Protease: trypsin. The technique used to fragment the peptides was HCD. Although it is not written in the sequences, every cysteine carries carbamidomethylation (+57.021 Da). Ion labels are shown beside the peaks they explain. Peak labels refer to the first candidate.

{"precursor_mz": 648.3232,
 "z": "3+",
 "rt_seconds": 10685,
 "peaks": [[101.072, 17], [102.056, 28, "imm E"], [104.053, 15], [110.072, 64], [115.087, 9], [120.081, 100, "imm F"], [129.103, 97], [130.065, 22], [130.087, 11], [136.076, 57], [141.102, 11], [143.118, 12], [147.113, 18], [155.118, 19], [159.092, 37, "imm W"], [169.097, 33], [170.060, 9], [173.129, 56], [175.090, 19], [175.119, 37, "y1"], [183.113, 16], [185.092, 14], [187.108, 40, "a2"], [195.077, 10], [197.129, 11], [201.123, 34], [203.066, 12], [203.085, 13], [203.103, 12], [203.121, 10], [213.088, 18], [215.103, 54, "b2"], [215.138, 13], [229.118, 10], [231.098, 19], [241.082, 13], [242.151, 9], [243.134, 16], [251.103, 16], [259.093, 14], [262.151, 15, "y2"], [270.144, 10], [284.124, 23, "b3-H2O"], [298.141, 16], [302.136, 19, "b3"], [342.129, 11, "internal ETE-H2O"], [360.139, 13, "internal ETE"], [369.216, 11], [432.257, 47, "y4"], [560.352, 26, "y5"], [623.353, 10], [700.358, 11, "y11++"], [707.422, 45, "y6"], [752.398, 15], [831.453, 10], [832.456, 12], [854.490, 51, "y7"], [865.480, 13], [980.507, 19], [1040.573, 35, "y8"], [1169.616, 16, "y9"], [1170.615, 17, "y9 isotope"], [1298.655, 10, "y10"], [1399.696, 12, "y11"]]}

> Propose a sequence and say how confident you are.
VDSLETEEWFFKGISR (0.99)

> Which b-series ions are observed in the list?
b2 and b3.